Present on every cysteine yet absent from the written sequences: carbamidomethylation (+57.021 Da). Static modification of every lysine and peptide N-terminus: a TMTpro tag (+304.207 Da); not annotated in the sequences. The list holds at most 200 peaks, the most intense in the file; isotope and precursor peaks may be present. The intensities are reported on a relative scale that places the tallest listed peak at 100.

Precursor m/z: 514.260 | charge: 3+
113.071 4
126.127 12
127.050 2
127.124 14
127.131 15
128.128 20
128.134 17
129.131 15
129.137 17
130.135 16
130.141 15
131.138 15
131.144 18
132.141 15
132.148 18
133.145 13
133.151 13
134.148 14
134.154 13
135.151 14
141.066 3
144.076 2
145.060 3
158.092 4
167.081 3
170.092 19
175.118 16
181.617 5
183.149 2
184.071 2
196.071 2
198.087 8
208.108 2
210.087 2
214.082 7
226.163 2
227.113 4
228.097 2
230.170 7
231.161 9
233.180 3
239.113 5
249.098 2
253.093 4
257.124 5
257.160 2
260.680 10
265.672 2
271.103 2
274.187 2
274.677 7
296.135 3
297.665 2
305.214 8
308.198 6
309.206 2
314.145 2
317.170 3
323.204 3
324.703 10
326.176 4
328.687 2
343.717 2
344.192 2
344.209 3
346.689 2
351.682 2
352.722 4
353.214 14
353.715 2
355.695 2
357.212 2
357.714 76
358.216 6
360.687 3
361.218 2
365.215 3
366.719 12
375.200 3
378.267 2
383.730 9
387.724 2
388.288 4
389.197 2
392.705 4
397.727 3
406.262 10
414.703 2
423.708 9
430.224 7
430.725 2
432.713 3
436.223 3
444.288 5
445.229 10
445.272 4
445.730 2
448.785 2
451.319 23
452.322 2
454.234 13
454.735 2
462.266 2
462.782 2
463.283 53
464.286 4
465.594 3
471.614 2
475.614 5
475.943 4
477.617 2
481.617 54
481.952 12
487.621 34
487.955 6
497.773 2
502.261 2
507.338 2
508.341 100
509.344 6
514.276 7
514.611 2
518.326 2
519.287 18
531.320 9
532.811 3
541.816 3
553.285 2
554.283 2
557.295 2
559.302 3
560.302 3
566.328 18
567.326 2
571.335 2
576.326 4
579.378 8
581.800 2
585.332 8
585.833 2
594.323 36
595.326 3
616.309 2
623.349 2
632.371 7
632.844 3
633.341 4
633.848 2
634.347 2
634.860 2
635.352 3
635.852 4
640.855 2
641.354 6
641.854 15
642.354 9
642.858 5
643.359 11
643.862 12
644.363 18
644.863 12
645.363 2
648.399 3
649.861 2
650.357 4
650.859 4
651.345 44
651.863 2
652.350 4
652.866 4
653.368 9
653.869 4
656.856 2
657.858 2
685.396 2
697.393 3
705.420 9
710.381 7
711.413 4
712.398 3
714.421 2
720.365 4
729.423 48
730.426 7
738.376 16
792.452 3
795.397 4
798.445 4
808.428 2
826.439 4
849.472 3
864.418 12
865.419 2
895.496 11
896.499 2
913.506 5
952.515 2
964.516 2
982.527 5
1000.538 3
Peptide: TGMGSGS(ph)AGK
Confidence in the match: 0.99
Competing matches: none found
Mods: phosphorylation on S7 | Elemental formula: C48[13C]14H108N13[15N]4O23PS | Calculated monoisotopic mass: 1539.7613 Da | Protein match: C2 domain-containing protein 5 (C2CD5, Q86YS7) | Taxon: Homo sapiens | Order not fixed by the main ion series: none
Ions assigned:
451.319  y1
226.163  y1^2
508.341  y2
579.378  y3
406.262  b1
463.283  b2
594.323  b3
651.345  b4
738.376  b5
795.397  b6
648.399  y4-98
324.703  y4-98^2
705.420  y5-98
353.214  y5-98^2
792.452  y6-98
849.472  y7-98
445.272  b2-18
720.365  b5-18
864.418  b7-98
378.267  a1
566.328  a3
623.349  a4
710.381  a5
305.214  cleaved tag
126.127  reporter ion
127.124  reporter ion
127.131  reporter ion
128.128  reporter ion
128.134  reporter ion
129.131  reporter ion
129.137  reporter ion
130.135  reporter ion
130.141  reporter ion
131.138  reporter ion
131.144  reporter ion
132.141  reporter ion
132.148  reporter ion
133.145  reporter ion
133.151  reporter ion
134.148  reporter ion
134.154  reporter ion
135.151  reporter ion
353.715  y5-98^2 isotope
452.322  y1 isotope
464.286  b2 isotope
509.344  y2 isotope
595.326  b3 isotope
652.350  b4 isotope
865.419  b7-98 isotope

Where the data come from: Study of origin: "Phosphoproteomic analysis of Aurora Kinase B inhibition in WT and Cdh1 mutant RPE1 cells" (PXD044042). Source organism: Homo sapiens. Conditions of this sample: strain: RPE1; material: cells; tmt mix: wild type and Cdh1 mutant, barasertib and untreated. Peptides were generated by digestion with trypsin. The mass spectrometer used was Orbitrap Eclipse, with HCD as the fragmentation method.